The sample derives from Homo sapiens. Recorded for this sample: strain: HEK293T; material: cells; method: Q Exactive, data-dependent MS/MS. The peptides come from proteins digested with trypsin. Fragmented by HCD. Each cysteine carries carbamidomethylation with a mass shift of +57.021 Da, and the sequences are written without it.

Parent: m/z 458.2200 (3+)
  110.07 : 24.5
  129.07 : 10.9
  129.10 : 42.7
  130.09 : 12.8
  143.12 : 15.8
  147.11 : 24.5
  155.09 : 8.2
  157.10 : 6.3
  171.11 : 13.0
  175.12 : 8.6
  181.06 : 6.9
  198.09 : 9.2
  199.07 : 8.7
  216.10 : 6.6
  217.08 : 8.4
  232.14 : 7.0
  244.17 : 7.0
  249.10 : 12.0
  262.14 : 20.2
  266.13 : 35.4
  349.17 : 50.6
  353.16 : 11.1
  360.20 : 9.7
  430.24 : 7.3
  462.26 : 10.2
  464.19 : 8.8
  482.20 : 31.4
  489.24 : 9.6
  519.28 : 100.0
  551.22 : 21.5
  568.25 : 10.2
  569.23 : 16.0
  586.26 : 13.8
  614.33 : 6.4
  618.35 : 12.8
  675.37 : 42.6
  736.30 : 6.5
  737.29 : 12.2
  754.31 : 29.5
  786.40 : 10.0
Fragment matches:
147.11 y1
262.14 y2
349.17 y3
462.26 y4
519.28 y5
618.35 y6
675.37 y7
266.13 b2
353.16 b3
482.20 b4
569.23 b5
754.31 b7
129.10 y1-H2O
130.09 y1-NH3
786.40 y8-NH3
249.10 b2-NH3
464.19 b4-H2O
551.22 b5-H2O
736.30 b7-H2O
737.29 b7-NH3
143.12 GL-CO internal
157.10 GV internal
171.11 GL internal
198.09 QS-H2O internal
199.07 SE-H2O internal
216.10 QS internal
217.08 SE internal
110.07 immonium H
Candidate: HQSESQGVGLSDK via the M+1 peak (probable)
Elemental formula: C55H90N18O23
Calculated monoisotopic mass: 1370.6426 Da
Explained intensity: 85%
Observed mass: 1371.638 Da (M+1 peak)